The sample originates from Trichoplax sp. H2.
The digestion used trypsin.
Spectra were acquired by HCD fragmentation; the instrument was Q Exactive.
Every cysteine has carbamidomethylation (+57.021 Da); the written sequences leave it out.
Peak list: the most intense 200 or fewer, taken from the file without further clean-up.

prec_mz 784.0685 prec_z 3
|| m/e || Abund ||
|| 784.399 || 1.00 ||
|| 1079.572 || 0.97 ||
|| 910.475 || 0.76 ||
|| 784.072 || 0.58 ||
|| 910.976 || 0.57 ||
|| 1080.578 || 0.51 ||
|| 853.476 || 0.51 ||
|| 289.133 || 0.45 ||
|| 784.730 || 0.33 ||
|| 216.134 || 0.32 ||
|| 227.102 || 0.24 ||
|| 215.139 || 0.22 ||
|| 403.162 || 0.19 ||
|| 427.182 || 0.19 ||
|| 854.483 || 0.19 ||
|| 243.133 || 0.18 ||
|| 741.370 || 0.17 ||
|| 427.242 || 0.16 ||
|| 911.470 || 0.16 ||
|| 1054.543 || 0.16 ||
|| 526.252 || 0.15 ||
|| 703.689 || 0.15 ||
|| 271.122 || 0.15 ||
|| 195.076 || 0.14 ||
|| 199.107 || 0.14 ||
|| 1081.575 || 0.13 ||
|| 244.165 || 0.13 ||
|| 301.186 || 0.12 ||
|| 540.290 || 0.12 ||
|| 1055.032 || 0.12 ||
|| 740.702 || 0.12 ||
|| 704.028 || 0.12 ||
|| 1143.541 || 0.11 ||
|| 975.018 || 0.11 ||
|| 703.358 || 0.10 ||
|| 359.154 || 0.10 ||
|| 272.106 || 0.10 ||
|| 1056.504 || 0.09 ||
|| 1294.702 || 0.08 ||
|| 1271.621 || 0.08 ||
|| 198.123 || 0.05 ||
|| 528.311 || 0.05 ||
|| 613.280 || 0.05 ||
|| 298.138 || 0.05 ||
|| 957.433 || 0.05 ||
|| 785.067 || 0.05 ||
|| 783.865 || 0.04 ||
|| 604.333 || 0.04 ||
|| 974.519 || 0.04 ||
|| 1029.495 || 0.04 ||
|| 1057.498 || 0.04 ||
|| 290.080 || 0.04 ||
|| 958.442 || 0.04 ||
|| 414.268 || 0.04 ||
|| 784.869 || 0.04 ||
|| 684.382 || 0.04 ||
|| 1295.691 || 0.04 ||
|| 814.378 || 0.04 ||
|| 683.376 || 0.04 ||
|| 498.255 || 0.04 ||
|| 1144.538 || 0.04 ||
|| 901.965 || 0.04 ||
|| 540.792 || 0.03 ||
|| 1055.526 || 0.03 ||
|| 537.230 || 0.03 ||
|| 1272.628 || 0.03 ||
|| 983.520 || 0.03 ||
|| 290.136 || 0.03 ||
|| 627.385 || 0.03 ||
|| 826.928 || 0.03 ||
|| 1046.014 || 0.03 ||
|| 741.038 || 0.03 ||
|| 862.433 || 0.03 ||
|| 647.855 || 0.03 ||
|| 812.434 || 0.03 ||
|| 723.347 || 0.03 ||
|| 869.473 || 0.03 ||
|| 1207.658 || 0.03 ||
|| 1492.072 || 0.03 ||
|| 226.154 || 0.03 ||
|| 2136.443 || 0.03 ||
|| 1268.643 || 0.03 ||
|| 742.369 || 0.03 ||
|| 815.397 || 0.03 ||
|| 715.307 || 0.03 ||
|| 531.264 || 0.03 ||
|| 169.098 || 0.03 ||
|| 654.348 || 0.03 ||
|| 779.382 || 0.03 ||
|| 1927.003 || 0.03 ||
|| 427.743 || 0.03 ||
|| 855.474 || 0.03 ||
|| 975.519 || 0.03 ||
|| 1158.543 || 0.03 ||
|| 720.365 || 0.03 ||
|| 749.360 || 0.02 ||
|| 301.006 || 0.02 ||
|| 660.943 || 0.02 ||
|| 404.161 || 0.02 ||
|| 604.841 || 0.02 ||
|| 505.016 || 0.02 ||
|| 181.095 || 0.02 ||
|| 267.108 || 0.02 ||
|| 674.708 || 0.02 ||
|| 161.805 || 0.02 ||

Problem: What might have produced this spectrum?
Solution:
* IECKPAEEVSKPEPEVNLGPK (0.99)

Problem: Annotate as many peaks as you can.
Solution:
244.165 y2
301.186 y3
414.268 y4
528.311 y5
627.385 y6
853.476 y8
427.242 y8(2+)
1079.572 y10
540.290 y10(2+)
1207.658 y11
604.333 y11(2+)
1294.702 y12
647.855 y12(2+)
910.475 y17(2+)
974.519 y18(2+)
1054.543 y19(2+)
703.358 y19(3+)
243.133 b2
403.162 b3
531.264 b4
957.433 b8
1056.504 b9
1143.541 b10
1271.621 b11
749.360 b13(2+)
226.154 y2-H2O
901.965 y17-NH3(2+)
1046.014 y19-NH3(2+)
215.139 a2
784.072 precursor(3+)
169.098 int(PA)
198.123 int(SK-H2O)
199.107 int(PE-CO)
216.134 int(SK)
227.102 int(PE)
289.133 int(CK)
290.080 int(EC)
298.138 int(PAE)
427.182 int(PAEE)
526.252 int(PAEEV)
613.280 int(PAEEVS)
290.136 int(CK) isotope
404.161 b3 isotope
427.743 y8(2+) isotope
540.792 y10(2+) isotope
703.689 y19(3+) isotope
704.028 y19(3+) 2nd isotope
784.399 precursor(3+) isotope
784.730 precursor(3+) 2nd isotope
785.067 precursor(3+) 3rd isotope
854.483 y8 isotope
910.976 y17(2+) isotope
958.442 b8 isotope
1057.498 b9 isotope
1080.578 y10 isotope
1081.575 y10 2nd isotope
1144.538 b10 isotope
1272.628 b11 isotope